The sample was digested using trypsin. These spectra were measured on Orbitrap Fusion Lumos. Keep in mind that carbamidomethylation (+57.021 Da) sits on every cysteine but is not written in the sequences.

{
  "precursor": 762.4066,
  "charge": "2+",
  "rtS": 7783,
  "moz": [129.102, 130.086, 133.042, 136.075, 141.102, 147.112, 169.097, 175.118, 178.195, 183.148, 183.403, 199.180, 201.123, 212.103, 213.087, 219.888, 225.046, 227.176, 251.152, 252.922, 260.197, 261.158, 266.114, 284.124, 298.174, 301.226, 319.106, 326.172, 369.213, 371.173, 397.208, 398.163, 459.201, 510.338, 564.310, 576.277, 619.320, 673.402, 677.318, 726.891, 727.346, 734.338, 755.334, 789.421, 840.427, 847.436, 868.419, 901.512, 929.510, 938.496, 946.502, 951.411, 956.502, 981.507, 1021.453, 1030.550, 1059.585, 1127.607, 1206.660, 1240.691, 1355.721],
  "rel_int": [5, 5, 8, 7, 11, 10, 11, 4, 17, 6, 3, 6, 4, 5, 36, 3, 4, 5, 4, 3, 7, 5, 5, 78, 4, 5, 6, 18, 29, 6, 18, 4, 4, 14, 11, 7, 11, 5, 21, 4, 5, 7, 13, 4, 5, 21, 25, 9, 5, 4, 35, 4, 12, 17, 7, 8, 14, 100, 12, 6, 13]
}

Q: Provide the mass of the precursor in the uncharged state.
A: A neutral mass of 1522.799 Da follows from (m/z − 1.00728) × 2.

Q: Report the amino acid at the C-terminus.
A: K, lysine.

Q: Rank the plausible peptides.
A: APDLPEDLYHLIK [0.99]

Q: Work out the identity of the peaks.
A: y1 = 147.112, y2 = 260.197, y4 = 510.338, y5 = 673.402, y7 = 901.512, y8 = 1030.550, y9 = 1127.607, y9^2+ = 564.310, y10 = 1240.691, y11 = 1355.721, y12^2+ = 726.891, b2 = 169.097, b3 = 284.124, b4 = 397.208, b10^2+ = 576.277, y1-H2O = 129.102, y1-NH3 = 130.086, b3-H2O = 266.114, a2 = 141.102, a4 = 369.213, int(LI-CO) = 199.180, int(PD) = 213.087, int(LI) = 227.176, int(HL) = 251.152, int(PDL) = 326.172, int(PEDLYH) = 755.334, immonium Y = 136.075

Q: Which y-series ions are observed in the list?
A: y1, y2, y4, y5, y7, y8, y9, y10, y11 and y12.